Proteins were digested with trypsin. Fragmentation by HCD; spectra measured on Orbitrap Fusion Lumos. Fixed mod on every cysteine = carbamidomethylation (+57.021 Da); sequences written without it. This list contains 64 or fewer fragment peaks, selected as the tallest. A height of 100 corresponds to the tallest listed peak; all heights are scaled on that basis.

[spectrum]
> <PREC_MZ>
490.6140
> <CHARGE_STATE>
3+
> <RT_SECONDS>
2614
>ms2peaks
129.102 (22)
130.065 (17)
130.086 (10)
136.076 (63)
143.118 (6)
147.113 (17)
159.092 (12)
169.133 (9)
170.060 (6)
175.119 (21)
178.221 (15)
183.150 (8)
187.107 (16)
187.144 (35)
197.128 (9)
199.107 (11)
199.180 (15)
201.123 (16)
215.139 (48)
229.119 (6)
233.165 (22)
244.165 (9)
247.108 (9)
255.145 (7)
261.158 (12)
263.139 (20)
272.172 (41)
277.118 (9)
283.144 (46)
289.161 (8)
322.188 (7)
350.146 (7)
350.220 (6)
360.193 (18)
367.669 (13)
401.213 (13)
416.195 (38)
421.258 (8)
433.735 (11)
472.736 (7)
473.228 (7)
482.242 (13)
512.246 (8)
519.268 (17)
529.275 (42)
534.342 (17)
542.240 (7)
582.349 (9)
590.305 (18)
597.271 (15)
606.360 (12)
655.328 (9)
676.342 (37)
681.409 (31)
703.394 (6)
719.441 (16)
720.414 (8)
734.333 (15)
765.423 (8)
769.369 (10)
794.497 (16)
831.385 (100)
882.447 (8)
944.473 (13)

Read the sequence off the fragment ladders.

The 3+ precursor at m/z 490.6140 corresponds to a neutral mass of 1468.820 Da.

Here is the y series, read from the C-terminus and starting from water plus a proton (19.018):
y1 175.119: +156.101 = R
y2 272.172: +97.053 = P
y3 401.213: +129.041 = E
y4 529.275: +128.062 = Q
y5 676.342: +147.067 = F
Difference between MH+ and the last y ion: 793.49 = an unassigned stretch

We read the b series from the N-terminus, starting from a proton (1.007):
b 350.220: +349.213 = an unassigned stretch
b 421.258: +71.038 = A
b 534.342: +113.084 = L/I
b 681.409: +147.067 = F
b 794.497: +113.088 = L/I

That gives {349.213}ALFLFQEPR; these steps do not settle the rest. Leu and Ile weigh the same, so both are written L.

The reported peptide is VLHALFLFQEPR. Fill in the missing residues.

Gap 349.213 -> VLH (349.211)
Its calculated mass is 1468.819 Da, and the precursor gives 1468.820.

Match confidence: confident, 99%
Assignments: y4 at 529.28; y2 at 272.17; y5 at 676.34; b6 at 681.41; y1 at 175.12; b5 at 534.34; b7 at 794.50; y3 at 401.21; y4-NH3 at 512.25; b4 at 421.26; y2-NH3 at 255.15; internal LHA at 322.19; b3 at 350.22